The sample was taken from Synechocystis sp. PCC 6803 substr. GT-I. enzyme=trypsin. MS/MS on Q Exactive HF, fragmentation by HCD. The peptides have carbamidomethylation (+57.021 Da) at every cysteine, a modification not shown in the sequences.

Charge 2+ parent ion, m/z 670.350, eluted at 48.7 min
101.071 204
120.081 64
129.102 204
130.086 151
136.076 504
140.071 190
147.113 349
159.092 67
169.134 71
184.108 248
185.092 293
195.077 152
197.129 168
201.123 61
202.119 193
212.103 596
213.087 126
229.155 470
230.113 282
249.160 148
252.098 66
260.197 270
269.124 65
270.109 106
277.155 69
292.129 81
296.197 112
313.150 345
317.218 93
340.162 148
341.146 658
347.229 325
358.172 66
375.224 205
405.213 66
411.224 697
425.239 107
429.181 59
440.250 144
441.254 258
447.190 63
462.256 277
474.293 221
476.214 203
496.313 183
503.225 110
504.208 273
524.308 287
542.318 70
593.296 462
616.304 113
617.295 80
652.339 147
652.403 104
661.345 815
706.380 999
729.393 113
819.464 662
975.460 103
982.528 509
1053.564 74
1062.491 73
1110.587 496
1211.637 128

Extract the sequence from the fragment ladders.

The neutral mass is 1338.685 Da for the 2+ precursor at m/z 670.350.

y ladder (C-terminus first), start = water + proton (19.018):
y1 147.113: +128.095 = K
y2 260.197: +113.084 = L/I
y3 347.229: +87.032 = S
y4 462.256: +115.027 = D
y5 593.296: +131.040 = M
y6 706.380: +113.084 = L/I
y7 819.464: +113.084 = L/I
y8 982.528: +163.064 = Y
y9 1053.564: +71.036 = A
y10 1110.587: +57.023 = G
y11 1211.637: +101.050 = T
From the end of the y ladder to the whole peptide (MH+): 128.06 = Q

b series, read from the N-terminus, starting from a proton (1.007):
b2 230.113: +229.106 = possibly Q + T
b? 358.172: +128.059 = possibly Q, or A + G

Record: peptide QTGAYILMDSLK, matched; mass 1338.685 Da, calculated. The mass differences alone cannot distinguish L from I.

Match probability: 0.99
Interpreted peaks:
* 101.071 = a(1)
* 129.102 = y(1)-H2O
* 130.086 = y(1)-NH3
* 136.076 = imm Y
* 147.113 = y(1)
* 201.123 = internal SL
* 202.119 = a(2)
* 212.103 = b(2)-H2O
* 213.087 = b(2)-NH3
* 230.113 = b(2)
* 249.160 = internal YI-CO
* 260.197 = y(2)
* 269.124 = b(3)-H2O
* 270.109 = b(3)-NH3
* 277.155 = internal YI
* 292.129 = internal GAY
* 340.162 = b(4)-H2O
* 341.146 = b(4)-NH3
* 347.229 = y(3)
* 358.172 = b(4)
* 405.213 = internal GAYI
* 447.190 = internal LMDS
* 462.256 = y(4)
* 503.225 = b(5)-H2O
* 504.208 = b(5)-NH3
* 593.296 = y(5)
* 616.304 = b(6)-H2O
* 617.295 = b(6)-NH3
* 661.345 = precursor-H2O(2+)
* 706.380 = y(6)
* 729.393 = b(7)-H2O
* 819.464 = y(7)
* 975.460 = b(9)-H2O
* 982.528 = y(8)
* 1053.564 = y(9)
* 1062.491 = b(10)-H2O
* 1110.587 = y(10)
* 1211.637 = y(11)